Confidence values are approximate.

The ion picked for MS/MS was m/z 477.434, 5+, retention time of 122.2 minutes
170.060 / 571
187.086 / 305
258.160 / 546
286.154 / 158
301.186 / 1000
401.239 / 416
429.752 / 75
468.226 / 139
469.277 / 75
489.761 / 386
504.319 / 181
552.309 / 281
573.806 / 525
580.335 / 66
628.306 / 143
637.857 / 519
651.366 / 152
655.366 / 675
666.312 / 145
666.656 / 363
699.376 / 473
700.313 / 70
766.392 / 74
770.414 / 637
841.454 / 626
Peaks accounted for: y7 (770.414) | y8 (841.454) | a2 (258.160) | y11++ (573.806) | y6 (699.376) | y9++ (489.761) | y5 (552.309) | b2 (286.154) | y17+++ (666.312) | y16+++ (628.306)
Candidate peptides:
#1 VWTNC(+57.02)YHLYPAHAAFGGYKK, good
Molecular formula: C113H155N29O27S
Share of listed intensity explained: 46%
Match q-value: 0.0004
Residues the ladder does not order: V1-W2, C5-Y9, P10-A11, G16-K20

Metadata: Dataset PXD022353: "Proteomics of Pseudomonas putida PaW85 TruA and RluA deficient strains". The sample analysed here came from Pseudomonas putida KT2440. Proteins were proteolysed with trypsin. Run on LTQ Orbitrap XL.